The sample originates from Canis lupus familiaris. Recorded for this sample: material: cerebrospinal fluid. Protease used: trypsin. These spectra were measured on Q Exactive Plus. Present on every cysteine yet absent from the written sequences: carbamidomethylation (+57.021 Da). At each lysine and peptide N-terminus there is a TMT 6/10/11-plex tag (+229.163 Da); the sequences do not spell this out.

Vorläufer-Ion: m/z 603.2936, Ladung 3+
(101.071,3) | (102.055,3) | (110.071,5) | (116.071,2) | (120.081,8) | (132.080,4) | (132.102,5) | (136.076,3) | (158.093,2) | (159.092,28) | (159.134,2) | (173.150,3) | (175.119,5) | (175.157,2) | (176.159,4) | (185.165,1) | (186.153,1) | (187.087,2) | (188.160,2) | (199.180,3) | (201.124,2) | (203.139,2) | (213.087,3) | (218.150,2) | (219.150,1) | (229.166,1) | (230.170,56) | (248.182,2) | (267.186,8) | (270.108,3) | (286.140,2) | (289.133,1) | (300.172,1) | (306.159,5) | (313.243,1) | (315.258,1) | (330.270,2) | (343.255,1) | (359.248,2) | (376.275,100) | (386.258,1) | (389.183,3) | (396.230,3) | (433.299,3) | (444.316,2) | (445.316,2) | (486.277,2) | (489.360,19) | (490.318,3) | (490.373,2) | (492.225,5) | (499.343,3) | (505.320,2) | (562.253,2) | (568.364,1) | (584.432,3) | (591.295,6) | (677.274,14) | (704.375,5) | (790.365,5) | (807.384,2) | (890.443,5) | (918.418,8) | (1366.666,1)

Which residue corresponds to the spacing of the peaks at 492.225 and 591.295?
They sit 99.070 apart, and that matches valine (V) (residue mass 99.068).

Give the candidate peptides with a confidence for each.
CGDDLQWLVGEMR
Chance of being right: 0.99

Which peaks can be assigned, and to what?
101.071  Q immonium
102.055  E immonium
158.093  y1-NH3
159.092  W immonium
175.119  y1
230.170  tag ion
286.140  internal VGE
289.133  y2-NH3
306.159  y2
492.225  y4
562.253  b3
591.295  y5
677.274  b4
704.375  y6
790.365  b5
890.443  y7
918.418  b6

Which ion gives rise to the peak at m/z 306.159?
m/z 306.159: y2, the last 2 residues (MR), charge 1+.

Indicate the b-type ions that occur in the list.
b3, b4, b5 and b6.

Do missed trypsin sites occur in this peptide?
None present.